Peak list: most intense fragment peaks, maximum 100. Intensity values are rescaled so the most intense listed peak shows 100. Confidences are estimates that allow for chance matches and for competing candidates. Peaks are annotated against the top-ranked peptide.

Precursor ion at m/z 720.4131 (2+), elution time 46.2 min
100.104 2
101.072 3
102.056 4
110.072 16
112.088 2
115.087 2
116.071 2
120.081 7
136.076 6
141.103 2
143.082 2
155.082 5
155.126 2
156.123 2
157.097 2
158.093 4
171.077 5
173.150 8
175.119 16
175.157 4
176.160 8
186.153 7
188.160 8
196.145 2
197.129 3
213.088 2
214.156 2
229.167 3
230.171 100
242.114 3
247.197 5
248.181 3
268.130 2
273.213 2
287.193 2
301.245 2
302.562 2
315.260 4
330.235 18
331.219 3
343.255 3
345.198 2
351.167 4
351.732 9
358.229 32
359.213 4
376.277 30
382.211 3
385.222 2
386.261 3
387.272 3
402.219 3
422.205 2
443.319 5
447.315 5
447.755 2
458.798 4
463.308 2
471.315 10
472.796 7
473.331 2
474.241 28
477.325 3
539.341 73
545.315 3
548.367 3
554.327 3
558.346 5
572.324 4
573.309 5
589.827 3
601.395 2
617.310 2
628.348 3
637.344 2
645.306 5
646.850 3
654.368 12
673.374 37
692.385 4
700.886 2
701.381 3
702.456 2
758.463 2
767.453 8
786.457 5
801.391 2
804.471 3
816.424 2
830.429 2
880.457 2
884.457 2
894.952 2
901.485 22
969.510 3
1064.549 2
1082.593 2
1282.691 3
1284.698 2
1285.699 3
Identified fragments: 376.277 is y1 +K[+229.1629], 539.341 is y2 +Y, 654.368 is y3 +N[+0.9840], 767.453 is y4 +L, 969.510 is y6 +SD, 1082.593 is y7 +L, 358.229 is b1 +[+229.1629]-Q, 471.315 is b2 +L, 558.346 is b3 +S, 673.374 is b4 +D, 786.457 is b5 +L, 901.485 is b6 +N[+0.9840], 1064.549 is b7 +Y, 637.344 is y3-NH3, 884.457 is b6-NH3, 330.235 is a1, 443.319 is a2, 758.463 is a5, 101.072 is Imm-Q, 136.076 is Imm-Y, 230.171 is cleaved tag
Top candidate: [+229.1629]-QLSDLN[+0.9840]YK[+229.1629]
Estimated confidence: confident
PTMs: a TMT 6/10/11-plex tag on the N-terminus, deamidation on N6 and a TMT 6/10/11-plex tag on K8; Mass error: +3.0 ppm; Matched intensity: 55%; Bonds covered: 7 of 7; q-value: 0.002; Observed mass: 1438.812 Da

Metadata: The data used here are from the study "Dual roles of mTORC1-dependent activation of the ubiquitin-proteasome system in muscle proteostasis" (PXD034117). Source species: Mus musculus. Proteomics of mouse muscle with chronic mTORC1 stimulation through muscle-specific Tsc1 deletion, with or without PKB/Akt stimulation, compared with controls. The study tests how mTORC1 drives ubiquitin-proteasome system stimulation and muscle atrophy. Sample conditions: material: skeletal muscle. The proteins were cleaved with trypsin. The mass spectrometer used for acquisition was Q Exactive HF.